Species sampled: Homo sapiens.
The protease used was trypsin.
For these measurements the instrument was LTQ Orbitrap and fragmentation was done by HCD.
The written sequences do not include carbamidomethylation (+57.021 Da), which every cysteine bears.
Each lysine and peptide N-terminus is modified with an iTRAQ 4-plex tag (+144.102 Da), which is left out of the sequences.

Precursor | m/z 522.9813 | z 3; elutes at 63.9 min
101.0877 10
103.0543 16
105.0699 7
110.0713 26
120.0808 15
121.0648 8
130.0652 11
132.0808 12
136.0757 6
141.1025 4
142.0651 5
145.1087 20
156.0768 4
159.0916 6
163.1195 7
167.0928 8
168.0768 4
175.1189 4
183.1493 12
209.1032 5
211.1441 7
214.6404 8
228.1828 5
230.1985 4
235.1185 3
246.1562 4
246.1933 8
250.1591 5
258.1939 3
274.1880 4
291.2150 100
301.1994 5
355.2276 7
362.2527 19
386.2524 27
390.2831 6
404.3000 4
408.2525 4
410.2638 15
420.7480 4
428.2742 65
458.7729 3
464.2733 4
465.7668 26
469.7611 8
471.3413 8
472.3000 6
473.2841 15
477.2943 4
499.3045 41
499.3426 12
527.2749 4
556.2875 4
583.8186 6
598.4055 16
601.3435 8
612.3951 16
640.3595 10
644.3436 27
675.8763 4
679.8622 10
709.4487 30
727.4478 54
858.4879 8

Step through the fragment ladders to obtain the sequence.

Precursor m/z 522.9813, charge 3+, neutral mass 1565.922 Da.

y series read C-terminus first; origin at water plus a proton (19.018):
y1 291.2150: +272.1972 = K(+144.10)
y2 428.2742: +137.0592 = H
y4 612.3951: +184.1209 = a gap that may be A + L/I (this step gives no order)
y5 709.4487: +97.0536 = P
Difference between MH+ and the last y ion: 857.48 = a gap of unknown composition

The b ladder begins at 1.007 (a proton) and is read from the N-terminus:
b1 258.1939: +257.1866 = L/I with the terminal +144.10
b2 386.2524: +128.0585 = Q
b4 598.4055: +212.1531 = a gap that may be L/I + V (this step gives no order)
b5 727.4478: +129.0423 = E
b6 858.4879: +131.0401 = M

The steps fix LQ[212.1531]EMP[184.1209]HK, where a mass stands for residues that they leave open. Mass does not tell L from I, so L stands for either.

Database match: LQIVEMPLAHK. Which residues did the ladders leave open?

IV accounts for the 212.1531 gap (calc. 212.152).
LA accounts for the 184.1209 gap (calc. 184.121).
Whole peptide: calculated 1565.921 Da, measured 1565.922.

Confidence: secure
Peak labels:
291.22  y1
428.27  y2
214.64  y2++
250.16  y3++
612.40  y4
709.45  y5
355.23  y5++
420.75  y6++
258.19  b1
386.25  b2
598.41  b4
727.45  b5
858.49  b6
274.19  y1-NH3
410.26  y2-H2O
230.20  a1
471.34  a3
183.15  int(PL-CO)
209.10  int(AH)
211.14  int(PL)
110.07  imm. H
145.11  intact tag